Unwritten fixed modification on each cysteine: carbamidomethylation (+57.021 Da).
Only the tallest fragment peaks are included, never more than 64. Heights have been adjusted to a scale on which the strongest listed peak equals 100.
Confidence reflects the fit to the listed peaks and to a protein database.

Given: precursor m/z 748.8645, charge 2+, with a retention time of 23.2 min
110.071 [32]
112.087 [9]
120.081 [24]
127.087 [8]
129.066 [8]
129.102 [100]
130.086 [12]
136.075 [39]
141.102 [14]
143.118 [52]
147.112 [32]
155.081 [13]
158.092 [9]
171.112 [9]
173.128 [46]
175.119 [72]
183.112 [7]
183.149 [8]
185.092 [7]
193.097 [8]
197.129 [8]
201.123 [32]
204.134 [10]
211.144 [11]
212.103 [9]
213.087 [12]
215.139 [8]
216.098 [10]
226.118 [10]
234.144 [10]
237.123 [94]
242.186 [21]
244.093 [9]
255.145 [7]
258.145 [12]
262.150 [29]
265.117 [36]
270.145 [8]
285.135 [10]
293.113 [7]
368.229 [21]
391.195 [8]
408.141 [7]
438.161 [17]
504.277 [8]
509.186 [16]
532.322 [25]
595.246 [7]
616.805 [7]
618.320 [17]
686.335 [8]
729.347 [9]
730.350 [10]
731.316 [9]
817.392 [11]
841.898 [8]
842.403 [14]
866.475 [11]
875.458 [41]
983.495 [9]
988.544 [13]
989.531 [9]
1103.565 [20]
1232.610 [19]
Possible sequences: {"TYEDIKENLESR": 0.99}
Mods: none | Molecular formula: C63H101N17O25 | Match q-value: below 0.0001 | Organism: Homo sapiens | Order taken from the database: T1-Y2, K6-E7
Explained peaks: 112.087: imm R-NH3, 136.075: imm Y, 158.092: y1-NH3, 175.119: y1, 237.123: a2, 262.150: y2, 265.117: b2, 391.195: y3, 408.141: YED internal, 504.277: y4, 509.186: b4, 616.805: y10^2+, 618.320: y5, 729.347: y6-H2O, 875.458: y7, 988.544: y8, 1103.565: y9, 1232.610: y10

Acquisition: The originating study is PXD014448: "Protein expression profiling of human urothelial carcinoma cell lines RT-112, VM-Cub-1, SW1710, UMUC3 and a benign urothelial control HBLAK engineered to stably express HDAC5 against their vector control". Source species: Homo sapiens. The digest was prepared with trypsin. The peptide ions were fragmented by HCD; the mass spectrometer was Q Exactive.